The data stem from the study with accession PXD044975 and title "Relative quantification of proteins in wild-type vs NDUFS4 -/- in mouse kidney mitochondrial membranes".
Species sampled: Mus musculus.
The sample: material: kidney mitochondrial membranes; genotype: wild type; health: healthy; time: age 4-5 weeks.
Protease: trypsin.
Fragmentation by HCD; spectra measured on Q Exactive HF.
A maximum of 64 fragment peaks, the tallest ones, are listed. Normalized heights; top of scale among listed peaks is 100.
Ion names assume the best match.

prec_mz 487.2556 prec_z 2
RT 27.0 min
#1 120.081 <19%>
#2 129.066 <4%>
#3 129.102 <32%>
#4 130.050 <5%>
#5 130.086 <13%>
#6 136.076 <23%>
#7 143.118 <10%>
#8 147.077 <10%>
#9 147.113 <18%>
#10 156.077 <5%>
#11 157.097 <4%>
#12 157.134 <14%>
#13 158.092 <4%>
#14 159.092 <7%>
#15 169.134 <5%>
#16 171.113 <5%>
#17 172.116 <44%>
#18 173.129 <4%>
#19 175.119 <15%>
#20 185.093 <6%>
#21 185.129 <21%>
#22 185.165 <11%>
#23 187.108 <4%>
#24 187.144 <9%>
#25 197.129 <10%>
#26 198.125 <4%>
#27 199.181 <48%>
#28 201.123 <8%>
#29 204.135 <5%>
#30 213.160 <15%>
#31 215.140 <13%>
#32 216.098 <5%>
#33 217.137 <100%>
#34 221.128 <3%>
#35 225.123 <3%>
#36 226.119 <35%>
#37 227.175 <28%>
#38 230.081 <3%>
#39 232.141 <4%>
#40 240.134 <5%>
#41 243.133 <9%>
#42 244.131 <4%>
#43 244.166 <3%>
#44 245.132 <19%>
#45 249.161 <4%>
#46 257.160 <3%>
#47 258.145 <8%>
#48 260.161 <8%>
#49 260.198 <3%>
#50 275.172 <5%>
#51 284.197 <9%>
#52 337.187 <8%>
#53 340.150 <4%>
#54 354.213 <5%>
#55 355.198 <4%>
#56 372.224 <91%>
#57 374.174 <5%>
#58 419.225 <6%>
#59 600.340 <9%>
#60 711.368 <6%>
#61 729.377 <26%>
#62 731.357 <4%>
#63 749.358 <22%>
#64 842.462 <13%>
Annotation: {"y1": 147.113, "y2": 275.172, "y3": 372.224, "y4++": 244.131, "y5": 600.340, "y6": 729.377, "y7": 842.462, "b2": 245.132, "b3": 374.174, "y1-H2O": 129.102, "y1-NH3": 130.086, "y2-H2O": 257.160, "y2-NH3": 258.145, "y3-H2O": 354.213, "y3-NH3": 355.198, "y6-H2O": 711.368, "a2": 217.137}
Possible peptides:
1. MLEIDPQK, probability 0.99
PTMs: none; Calculated mass: 972.4950 Da; Precursor error: +1.7 ppm; Intensity explained: 42%; Backbone bonds with an ion: 7 of 7; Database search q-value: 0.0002; Taxon: Mus musculus; Order not shown by the fragments: none